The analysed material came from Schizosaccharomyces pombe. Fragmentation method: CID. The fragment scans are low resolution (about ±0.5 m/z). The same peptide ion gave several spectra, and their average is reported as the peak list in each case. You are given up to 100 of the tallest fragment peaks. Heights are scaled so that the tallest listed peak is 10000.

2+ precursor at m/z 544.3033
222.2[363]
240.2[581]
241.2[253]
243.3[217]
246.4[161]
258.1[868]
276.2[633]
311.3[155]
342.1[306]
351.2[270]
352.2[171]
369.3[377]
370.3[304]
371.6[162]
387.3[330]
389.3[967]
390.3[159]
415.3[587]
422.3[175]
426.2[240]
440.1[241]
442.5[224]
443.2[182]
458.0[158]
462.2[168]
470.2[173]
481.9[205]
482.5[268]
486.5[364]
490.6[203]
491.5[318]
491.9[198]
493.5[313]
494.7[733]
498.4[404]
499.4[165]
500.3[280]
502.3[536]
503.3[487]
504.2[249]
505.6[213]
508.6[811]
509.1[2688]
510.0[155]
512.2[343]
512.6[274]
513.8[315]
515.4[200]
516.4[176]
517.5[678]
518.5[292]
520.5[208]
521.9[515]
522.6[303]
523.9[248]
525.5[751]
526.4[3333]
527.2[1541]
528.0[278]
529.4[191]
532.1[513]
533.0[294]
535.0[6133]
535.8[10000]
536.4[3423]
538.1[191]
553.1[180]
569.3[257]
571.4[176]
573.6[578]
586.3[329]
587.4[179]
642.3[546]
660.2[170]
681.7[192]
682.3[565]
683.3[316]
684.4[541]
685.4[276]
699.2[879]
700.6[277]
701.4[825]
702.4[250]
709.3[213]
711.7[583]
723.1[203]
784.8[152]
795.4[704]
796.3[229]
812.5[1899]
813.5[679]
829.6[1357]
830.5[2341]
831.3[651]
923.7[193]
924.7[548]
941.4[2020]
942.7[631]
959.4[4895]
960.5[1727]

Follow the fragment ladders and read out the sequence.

The precursor appears at m/z 544.3033 with charge 2+; its neutral mass is 1086.592 Da.

The y series goes from the C-terminus, and its starting value is water plus a proton (19.018):
y2 276.2: +257.2 = possibly A + W, or E + K/Q, or R + T
y3 389.3: +113.1 = L/I
y4 502.3: +113.0 = L/I
y6 701.4: +199.1 = possibly A + K/Q
y7 830.5: +129.1 = E
y8 959.4: +128.9 = E
The last y ion falls 128.2 short of MH+, which corresponds to K/Q

Starting from a proton (1.007), the b series reads from the N-terminus:
b2 258.1: +257.1 = possibly A + W, or E + K/Q, or R + T
b3 387.3: +129.2 = E
b5 586.3: +199.0 = possibly A + K/Q
b6 699.2: +112.9 = L/I
b7 812.5: +113.3 = L/I
b8 941.4: +128.9 = E
From the last b ion to the whole peptide (MH+, less water): 128.2 = K/Q

These steps get as far as (K/Q)EE(199.0 Da)LLE(K/Q), leaving the gaps open. Read L as L or I.

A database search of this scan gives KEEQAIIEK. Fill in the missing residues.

199.0: QA, 199.096 by calculation
Total: 1086.592 Da calculated, 1086.592 Da from the precursor.

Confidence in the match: confident, 99%
Explained peaks: [(535.0, "prec-18^2"), (959.4, "y8"), (830.5, "y7"), (941.4, "b8"), (812.5, "b7"), (960.5, "y8 iso1"), (389.3, "y3"), (699.2, "b6"), (258.1, "b2"), (701.4, "y6"), (795.4, "b7-17"), (276.2, "y2"), (240.2, "b2-18"), (682.3, "b6-17"), (684.4, "y6-17"), (502.3, "y4"), (369.3, "b3-18"), (387.3, "b3"), (586.3, "b5"), (685.4, "y6-17 iso1"), (569.3, "b5-17"), (702.4, "y6 iso1"), (796.3, "b7-17 iso1"), (390.3, "y3 iso1")]